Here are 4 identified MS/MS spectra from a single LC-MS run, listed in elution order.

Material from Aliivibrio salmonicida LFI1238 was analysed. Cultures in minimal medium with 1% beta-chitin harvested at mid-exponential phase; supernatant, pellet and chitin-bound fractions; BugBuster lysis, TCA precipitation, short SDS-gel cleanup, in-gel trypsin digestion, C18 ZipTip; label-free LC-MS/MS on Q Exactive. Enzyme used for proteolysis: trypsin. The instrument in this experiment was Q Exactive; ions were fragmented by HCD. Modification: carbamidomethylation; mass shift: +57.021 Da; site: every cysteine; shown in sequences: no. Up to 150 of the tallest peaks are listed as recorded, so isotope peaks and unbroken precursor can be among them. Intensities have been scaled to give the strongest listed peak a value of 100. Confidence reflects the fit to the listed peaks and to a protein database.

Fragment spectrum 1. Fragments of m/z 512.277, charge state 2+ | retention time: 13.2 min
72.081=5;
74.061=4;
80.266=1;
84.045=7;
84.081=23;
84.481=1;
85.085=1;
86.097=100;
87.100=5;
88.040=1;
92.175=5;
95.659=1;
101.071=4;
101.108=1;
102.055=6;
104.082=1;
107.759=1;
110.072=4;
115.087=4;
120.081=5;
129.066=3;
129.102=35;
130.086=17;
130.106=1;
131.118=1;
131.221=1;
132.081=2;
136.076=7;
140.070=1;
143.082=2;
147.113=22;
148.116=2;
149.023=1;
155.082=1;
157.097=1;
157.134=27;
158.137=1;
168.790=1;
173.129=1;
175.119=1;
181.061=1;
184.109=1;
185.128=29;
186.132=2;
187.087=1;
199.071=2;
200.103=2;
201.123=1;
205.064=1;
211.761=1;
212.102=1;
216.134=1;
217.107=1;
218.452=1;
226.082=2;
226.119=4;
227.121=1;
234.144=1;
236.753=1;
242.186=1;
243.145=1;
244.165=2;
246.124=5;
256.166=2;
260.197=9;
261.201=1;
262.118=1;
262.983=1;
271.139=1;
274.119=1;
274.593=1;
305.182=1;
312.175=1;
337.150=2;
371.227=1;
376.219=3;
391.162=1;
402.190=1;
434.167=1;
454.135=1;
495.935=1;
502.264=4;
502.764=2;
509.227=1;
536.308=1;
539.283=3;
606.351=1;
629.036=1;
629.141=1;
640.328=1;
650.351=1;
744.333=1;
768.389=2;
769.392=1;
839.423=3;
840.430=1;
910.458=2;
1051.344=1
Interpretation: IAAGATYAASK (prob. 99%)
Mods: none
Molecular formula: C45H74N12O15
Calculated monoisotopic mass: 1022.5397 Da
Observed mass: 1022.539 Da
Matched peaks:
| m/z | ion |
|---|---|
| 147.11 | y1 |
| 234.14 | y2 |
| 305.18 | y3 |
| 376.22 | y4 |
| 539.28 | y5 |
| 640.33 | y6 |
| 768.39 | y8 |
| 839.42 | y9 |
| 910.46 | y10 |
| 185.13 | b2 |
| 256.17 | b3 |
| 129.10 | y1-18 |
| 130.09 | y1-17 |
| 216.13 | y2-18 |
| 157.13 | a2 |
| 101.07 | internal AG-28 |
| 115.09 | internal AA-28 |
| 129.07 | internal AG |
| 143.08 | internal AA |
| 200.10 | internal AAG |
| 271.14 | internal AAGA |
| 74.06 | T immonium |
| 84.08 | K-17 immonium |
| 86.10 | L/I immonium |
| 101.11 | K immonium |
| 136.08 | Y immonium |
| 85.09 | K-17 immonium 13C |
| 87.10 | L/I immonium 13C |
| 130.11 | y1-18 13C |
| 148.12 | y1 13C |
| 158.14 | a2 13C |
| 186.13 | b2 13C |
| 769.39 | y8 13C |
| 840.43 | y9 13C |

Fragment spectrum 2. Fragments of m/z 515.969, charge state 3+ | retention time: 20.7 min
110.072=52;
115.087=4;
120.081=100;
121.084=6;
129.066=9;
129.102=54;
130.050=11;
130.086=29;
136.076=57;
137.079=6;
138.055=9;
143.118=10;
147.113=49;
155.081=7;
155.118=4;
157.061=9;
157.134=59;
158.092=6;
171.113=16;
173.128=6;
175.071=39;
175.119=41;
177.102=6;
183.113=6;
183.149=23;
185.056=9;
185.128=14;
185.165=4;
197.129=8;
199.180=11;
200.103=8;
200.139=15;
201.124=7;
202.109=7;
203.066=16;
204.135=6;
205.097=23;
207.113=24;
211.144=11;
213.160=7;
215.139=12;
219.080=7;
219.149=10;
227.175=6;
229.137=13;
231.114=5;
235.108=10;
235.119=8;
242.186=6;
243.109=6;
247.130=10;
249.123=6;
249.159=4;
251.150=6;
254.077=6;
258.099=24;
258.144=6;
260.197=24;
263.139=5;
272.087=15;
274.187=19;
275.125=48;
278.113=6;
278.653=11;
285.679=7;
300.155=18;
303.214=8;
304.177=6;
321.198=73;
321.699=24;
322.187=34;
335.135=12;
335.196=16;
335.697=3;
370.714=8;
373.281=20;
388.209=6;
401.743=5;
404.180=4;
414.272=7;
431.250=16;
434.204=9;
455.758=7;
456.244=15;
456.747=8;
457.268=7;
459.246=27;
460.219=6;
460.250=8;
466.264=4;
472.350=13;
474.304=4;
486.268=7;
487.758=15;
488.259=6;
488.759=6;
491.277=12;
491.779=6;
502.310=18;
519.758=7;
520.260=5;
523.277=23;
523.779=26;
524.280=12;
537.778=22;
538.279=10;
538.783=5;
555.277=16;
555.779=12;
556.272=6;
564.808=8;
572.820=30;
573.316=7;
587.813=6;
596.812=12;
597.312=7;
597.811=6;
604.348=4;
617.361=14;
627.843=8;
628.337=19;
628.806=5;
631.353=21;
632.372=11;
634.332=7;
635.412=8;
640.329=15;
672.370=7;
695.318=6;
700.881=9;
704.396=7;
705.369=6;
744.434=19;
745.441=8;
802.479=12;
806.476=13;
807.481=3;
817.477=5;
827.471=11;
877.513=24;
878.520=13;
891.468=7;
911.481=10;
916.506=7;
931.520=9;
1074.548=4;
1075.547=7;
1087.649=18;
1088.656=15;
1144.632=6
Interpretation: ALHHPLAGNYVIIK (prob. 99%)
Mods: none
Molecular formula: C73H116N20O17
Calculated monoisotopic mass: 1544.8827 Da
Observed mass: 1544.885 Da
Matched peaks:
| m/z | ion |
|---|---|
| 147.11 | y1 |
| 260.20 | y2 |
| 373.28 | y3 |
| 472.35 | y4 |
| 635.41 | y5 |
| 806.48 | y7 |
| 877.51 | y8 |
| 1087.65 | y10 |
| 185.13 | b2 |
| 322.19 | b3 |
| 459.25 | b4 |
| 278.65 | b5^2 |
| 335.20 | b6^2 |
| 370.71 | b7^2 |
| 911.48 | b9 |
| 456.24 | b9^2 |
| 1074.55 | b10 |
| 537.78 | b10^2 |
| 129.10 | y1-18 |
| 130.09 | y1-17 |
| 242.19 | y2-18 |
| 604.35 | y11-17^2 |
| 304.18 | b3-18 |
| 157.13 | a2 |
| 431.25 | a4 |
| 243.11 | internal AGN |
| 335.14 | internal GNY |
| 388.21 | internal LHH |
| 434.20 | internal GNYV |
| 110.07 | H immonium |
| 136.08 | Y immonium |
| 137.08 | Y immonium 13C |
| 335.70 | b6^2 13C |
| 456.75 | b9^2 13C |
| 460.25 | b4 13C |
| 538.28 | b10^2 13C |
| 538.78 | b10^2 13C2 |
| 807.48 | y7 13C |
| 878.52 | y8 13C |
| 1088.66 | y10 13C |
Another precursor seems to contribute: DSSFAM(+15.99)M(+15.99)LEAQKR/3 at m/z 515.91, with y1 175.12, b2 203.07, y2 303.21, y4 502.31, y5 631.35, y6 744.43, y7 891.47

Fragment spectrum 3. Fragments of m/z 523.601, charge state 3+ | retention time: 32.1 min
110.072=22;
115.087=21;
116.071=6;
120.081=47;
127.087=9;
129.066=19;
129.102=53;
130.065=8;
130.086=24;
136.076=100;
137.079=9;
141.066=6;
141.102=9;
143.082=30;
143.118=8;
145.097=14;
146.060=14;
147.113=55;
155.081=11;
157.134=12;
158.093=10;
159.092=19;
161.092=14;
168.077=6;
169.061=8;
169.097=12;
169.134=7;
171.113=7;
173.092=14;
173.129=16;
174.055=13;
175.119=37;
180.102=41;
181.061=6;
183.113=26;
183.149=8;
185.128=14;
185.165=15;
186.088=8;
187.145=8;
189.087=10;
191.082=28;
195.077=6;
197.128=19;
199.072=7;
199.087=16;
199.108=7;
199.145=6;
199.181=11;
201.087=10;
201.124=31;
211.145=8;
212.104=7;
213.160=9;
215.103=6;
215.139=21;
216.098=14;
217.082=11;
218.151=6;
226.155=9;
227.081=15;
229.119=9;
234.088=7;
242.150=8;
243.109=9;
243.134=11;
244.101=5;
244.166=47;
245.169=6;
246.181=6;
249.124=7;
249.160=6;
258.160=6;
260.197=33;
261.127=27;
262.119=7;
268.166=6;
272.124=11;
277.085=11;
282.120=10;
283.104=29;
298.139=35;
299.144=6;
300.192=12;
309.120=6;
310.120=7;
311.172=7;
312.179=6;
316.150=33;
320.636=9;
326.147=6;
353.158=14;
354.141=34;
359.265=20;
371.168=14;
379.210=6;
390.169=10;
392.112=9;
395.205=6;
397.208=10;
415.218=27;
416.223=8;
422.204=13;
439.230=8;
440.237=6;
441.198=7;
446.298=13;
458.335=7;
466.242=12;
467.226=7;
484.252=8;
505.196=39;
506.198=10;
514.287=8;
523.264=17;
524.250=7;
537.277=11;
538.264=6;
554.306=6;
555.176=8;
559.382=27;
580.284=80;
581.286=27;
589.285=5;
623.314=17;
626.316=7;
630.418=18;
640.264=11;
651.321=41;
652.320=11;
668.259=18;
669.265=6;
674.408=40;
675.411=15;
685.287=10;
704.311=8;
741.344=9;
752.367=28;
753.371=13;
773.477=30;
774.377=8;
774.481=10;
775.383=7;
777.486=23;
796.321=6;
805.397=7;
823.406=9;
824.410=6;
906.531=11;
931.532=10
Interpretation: LM(+15.99)EDYQVDTVVIK (prob. 99%)
Mods: oxidation on M2
Molecular formula: C69H113N15O24S
Calculated monoisotopic mass: 1567.7804 Da
Observed mass: 1567.781 Da
Matched peaks:
| m/z | ion |
|---|---|
| 147.11 | y1 |
| 260.20 | y2 |
| 359.27 | y3 |
| 458.34 | y4 |
| 559.38 | y5 |
| 674.41 | y6 |
| 773.48 | y7 |
| 261.13 | b2 |
| 390.17 | b3 |
| 505.20 | b4 |
| 668.26 | b5 |
| 796.32 | b6 |
| 129.10 | y1-18 |
| 130.09 | y1-17 |
| 197.13 | b2-64 |
| 441.20 | b4-64 |
| 640.26 | a5 |
| 298.14 | internal VDT-18 |
| 300.19 | internal TVV |
| 316.15 | internal VDT |
| 392.11 | internal M(+15.99)ED |
| 415.22 | internal VDTV |
| 555.18 | internal M(+15.99)EDY |
| 136.08 | Y immonium |
| 137.08 | Y immonium 13C |
| 299.14 | internal VDT-18 13C |
| 416.22 | internal VDTV 13C |
| 506.20 | b4 13C |
| 669.27 | b5 13C |
| 675.41 | y6 13C |
| 774.48 | y7 13C |

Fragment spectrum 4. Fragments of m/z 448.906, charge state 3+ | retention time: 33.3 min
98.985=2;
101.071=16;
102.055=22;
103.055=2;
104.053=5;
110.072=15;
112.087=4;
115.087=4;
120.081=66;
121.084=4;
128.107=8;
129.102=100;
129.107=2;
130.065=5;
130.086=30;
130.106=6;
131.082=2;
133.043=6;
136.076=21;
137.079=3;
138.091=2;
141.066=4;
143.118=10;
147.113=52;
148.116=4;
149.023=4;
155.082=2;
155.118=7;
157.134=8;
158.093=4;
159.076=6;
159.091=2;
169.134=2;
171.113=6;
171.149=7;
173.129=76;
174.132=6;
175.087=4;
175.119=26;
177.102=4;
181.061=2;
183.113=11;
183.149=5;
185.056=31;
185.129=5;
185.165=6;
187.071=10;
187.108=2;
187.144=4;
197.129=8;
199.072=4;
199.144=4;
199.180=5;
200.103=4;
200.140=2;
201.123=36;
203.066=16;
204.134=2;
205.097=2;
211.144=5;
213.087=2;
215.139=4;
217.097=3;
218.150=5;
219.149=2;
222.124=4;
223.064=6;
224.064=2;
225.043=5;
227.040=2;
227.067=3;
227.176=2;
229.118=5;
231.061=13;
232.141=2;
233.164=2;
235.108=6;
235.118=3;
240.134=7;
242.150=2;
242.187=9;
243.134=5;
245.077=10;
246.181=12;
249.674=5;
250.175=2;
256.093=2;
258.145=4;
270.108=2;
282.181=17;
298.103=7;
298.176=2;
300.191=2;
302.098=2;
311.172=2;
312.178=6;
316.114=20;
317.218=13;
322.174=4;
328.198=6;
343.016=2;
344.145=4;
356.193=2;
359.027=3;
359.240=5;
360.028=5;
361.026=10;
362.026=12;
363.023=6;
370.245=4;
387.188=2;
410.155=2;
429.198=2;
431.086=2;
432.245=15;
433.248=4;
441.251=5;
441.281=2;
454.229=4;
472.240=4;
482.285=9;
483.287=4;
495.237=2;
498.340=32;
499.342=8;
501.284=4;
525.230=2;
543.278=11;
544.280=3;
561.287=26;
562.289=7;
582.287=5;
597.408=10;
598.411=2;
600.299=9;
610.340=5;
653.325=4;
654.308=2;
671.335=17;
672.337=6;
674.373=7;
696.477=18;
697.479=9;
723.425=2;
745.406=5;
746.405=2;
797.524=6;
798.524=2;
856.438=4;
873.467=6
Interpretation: DDLKQALEDAVK (prob. 99%)
Mods: none
Molecular formula: C57H97N15O22
Calculated monoisotopic mass: 1343.6933 Da
Observed mass: 1343.696 Da
Matched peaks:
| m/z | ion |
|---|---|
| 147.11 | y1 |
| 246.18 | y2 |
| 317.22 | y3 |
| 432.25 | y4 |
| 561.29 | y5 |
| 674.37 | y6 |
| 745.41 | y7 |
| 873.47 | y8 |
| 501.28 | y9^2 |
| 231.06 | b2 |
| 344.15 | b3 |
| 472.24 | b4 |
| 600.30 | b5 |
| 671.34 | b6 |
| 129.10 | y1-18 |
| 130.09 | y1-17 |
| 300.19 | y3-17 |
| 543.28 | y5-18 |
| 856.44 | y8-17 |
| 454.23 | b4-18 |
| 582.29 | b5-18 |
| 653.33 | b6-18 |
| 654.31 | b6-17 |
| 203.07 | a2 |
| 298.10 | internal EDA-18 |
| 316.11 | internal EDA |
| 328.20 | internal KQA |
| 370.25 | internal LKQ |
| 429.20 | internal ALED |
| 441.28 | internal LKQA |
| 101.07 | Q immonium |
| 102.06 | E immonium |
| 148.12 | y1 13C |
| 433.25 | y4 13C |
| 544.28 | y5-18 13C |
| 562.29 | y5 13C |
| 672.34 | b6 13C |
| 746.41 | y7 13C |
Another precursor seems to contribute: VTVVPILR/2 at m/z 448.80, with y1 175.12, b2 201.12, y4 498.34, y5 597.41, y6 696.48, y7 797.52